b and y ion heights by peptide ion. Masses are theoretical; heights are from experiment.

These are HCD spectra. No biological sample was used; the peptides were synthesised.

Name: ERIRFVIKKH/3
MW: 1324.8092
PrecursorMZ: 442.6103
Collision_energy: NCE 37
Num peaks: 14
156.08 100 y1
278.17 3 b4^2+
284.17 2 y2
286.15 2 b2
351.71 2 b5^2+
401.24 2 b6^2+
412.27 1 y3
457.78 2 b7^2+
521.83 14 b8^2+
525.35 1 y4
585.88 23 b9^2+
801.47 1 b6
914.56 3 b7
1042.65 2 b8

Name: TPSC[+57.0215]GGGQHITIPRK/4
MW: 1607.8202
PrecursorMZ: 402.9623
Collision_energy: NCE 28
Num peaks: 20
147.11 100 y1
199.11 17 b2
200.64 11 y3^2+
369.55 6 y10^3+
400.27 97 y3
432.77 15 y7^2+
441.68 12 b9^2+
441.90 18 y12^3+
470.91 10 y13^3+
498.22 19 b10^2+
503.26 29 y14^3+
513.35 10 y4
525.31 14 y9^2+
548.75 25 b11^2+
553.83 21 y10^2+
582.34 60 y11^2+
614.40 31 y5
662.35 11 y12^2+
705.87 15 y13^2+
727.48 13 y6

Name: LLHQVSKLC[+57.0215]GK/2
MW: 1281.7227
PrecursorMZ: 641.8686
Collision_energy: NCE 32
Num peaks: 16
147.11 12 y1
204.13 12 y2
227.18 3 b2
364.16 18 y3
364.23 26 b3
460.26 4 y8^2+
477.25 10 y4
492.29 9 b4
528.78 100 y9^2+
585.33 12 y10^2+
591.36 8 b5
605.34 3 y5
692.38 19 y6
791.44 33 y7
919.50 25 y8
1056.56 10 y9

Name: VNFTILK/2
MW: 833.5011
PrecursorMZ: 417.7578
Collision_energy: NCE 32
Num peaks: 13
147.11 55 y1
214.12 54 b2
237.67 1 y4^2+
260.20 100 y2
311.20 1 y5^2+
361.19 3 b3
368.22 1 y6^2+
373.28 42 y3
462.23 2 b4
474.33 42 y4
575.32 1 b5
621.40 60 y5
735.44 66 y6